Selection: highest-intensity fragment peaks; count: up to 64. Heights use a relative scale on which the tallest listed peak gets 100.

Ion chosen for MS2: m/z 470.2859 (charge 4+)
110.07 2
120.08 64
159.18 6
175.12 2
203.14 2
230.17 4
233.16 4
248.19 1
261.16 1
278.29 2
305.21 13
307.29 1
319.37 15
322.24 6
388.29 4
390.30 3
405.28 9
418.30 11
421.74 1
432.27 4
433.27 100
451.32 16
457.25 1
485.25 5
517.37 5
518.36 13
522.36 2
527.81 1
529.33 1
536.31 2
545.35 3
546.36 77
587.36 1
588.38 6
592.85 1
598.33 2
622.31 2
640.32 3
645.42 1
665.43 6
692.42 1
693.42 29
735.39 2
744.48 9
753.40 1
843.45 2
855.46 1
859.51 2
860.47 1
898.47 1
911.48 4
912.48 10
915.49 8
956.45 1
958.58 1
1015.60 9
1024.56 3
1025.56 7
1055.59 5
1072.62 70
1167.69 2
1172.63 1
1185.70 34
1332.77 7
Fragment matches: 451.32 y1 | 588.38 y2 | 744.48 y3 | 859.51 y4 | 958.58 y5 | 1015.60 y6 | 1072.62 y7 | 1185.70 y8 | 1332.77 y9 | 433.27 b1 | 546.36 b2 | 693.42 b3 | 421.74 y4-17^2 | 1055.59 y7-17 | 527.81 y7-18^2 | 1167.69 y8-18 | 529.33 b2-17 | 405.28 a1 | 518.36 a2 | 665.43 a3 | 233.16 internal-IF-28 | 261.16 internal-IF | 110.07 Imm-H | 120.08 Imm-F | 305.21 tag ion
First choice: (tmtpro)-QIFLGGVDRHK(tmtpro)
Assignment confidence: 0.99
Mods: a TMTpro tag on the N-terminus and a TMTpro tag on K11; Mass error: +0.7 ppm; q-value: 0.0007; Protein match: ADP/ATP translocase 1 (Slc25a4, P48962); Location: 97-107; Measured neutral mass: 1877.114 Da

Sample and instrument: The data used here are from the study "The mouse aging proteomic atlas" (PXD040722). Sample origin: Mus musculus. Recorded for this sample: strain: C57BL/6J; genotype: wild type; mixed in run: ages 6, 15, 24 and 30 months. Peptides were produced with trypsin as the protease. The spectra were recorded on Orbitrap Fusion Lumos.